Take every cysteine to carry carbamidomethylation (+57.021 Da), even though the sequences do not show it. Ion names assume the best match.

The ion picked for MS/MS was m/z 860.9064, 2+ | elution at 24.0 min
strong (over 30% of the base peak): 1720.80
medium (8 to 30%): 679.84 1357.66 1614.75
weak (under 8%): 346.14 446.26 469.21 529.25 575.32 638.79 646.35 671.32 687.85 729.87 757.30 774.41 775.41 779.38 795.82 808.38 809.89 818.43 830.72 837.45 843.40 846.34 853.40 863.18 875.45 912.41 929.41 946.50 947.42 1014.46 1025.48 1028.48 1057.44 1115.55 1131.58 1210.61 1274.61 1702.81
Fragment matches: 346.14: b3-H2O; 575.32: y5; 646.35: y6; 729.87: y15++; 757.30: b7-H2O; 774.41: y8; 875.45: y9; 929.41: b9-H2O; 946.50: y10; 947.42: b9; 1057.44: b11-H2O; 1131.58: y12; 1357.66: y14
Leading candidate: FDTPEGQATGAAELTGR
Probability: 99%
Chemical formula: C72H113N21O28
Intensity explained: 23%
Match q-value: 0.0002
Protein's organism: Periconia digitata
Measured neutral mass: 1719.798 Da

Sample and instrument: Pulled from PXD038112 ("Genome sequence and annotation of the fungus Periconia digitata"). This sample is of Periconia digitata origin. Recorded for this sample: strain: Y3 (CNCM I-4278); material: mycelium. Digestion protease: trypsin. Source instrument: timsTOF Pro.